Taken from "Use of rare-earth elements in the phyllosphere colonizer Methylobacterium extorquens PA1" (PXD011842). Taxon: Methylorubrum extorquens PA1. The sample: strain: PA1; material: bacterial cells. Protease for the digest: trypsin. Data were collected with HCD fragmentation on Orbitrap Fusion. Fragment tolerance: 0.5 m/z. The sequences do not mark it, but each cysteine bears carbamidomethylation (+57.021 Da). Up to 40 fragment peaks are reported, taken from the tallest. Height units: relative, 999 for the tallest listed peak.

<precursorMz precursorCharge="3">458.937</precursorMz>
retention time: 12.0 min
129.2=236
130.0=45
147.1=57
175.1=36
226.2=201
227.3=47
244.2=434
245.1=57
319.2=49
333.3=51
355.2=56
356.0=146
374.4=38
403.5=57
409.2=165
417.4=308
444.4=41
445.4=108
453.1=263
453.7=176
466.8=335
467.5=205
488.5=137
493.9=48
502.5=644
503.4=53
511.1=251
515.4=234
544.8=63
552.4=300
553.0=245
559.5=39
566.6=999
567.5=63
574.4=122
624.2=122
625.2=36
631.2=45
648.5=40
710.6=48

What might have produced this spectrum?
RRPSPAPAVAQPK [secure, 99%]

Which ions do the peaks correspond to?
{"a1 or y1-H2O": 129.2, "y1": 147.1, "y2-H2O": 226.2, "y2": 244.2, "b6++": 333.3, "y3-NH3": 355.2, "y7++": 356.0, "b8++": 417.4, "prec-H2O+++": 453.1, "b9++": 466.8, "b10++": 502.5, "b11++": 566.6, "y7": 710.6}

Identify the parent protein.
SGNH hydrolase-type esterase domain-containing protein (TK0001_2453, A0A2N9ANZ5), residues 146 to 158; it is shared, with other genes numbering 1.

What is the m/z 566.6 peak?
The ion at m/z 566.6 is b11++, corresponding to the first 11 residues (RRPSPAPAVAQ), charge 2+.

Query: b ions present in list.
b6, b8, b9, b10 and b11.